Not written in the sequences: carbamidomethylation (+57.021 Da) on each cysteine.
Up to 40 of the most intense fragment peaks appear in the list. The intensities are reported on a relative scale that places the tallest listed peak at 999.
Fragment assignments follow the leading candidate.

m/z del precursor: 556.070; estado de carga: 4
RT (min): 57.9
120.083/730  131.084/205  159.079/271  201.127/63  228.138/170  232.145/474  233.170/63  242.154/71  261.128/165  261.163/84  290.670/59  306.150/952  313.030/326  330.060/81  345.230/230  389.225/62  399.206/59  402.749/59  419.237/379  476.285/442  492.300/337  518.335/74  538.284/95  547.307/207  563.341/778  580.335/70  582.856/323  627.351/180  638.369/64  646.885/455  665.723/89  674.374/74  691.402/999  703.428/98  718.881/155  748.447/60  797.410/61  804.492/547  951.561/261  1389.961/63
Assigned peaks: 345.23 is y3, 492.30 is y4, 563.34 is y5, 691.40 is y6, 674.37 is y6-NH3, 627.35 is b13-NH3++, 120.08 is imm F
Candidates:
- CKVVGARGVGKSAFLQAFLGR | 60%
Neutral mass: 2220.251 Da

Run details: The sample originates from Homo sapiens. Fragmentation was done with HCD.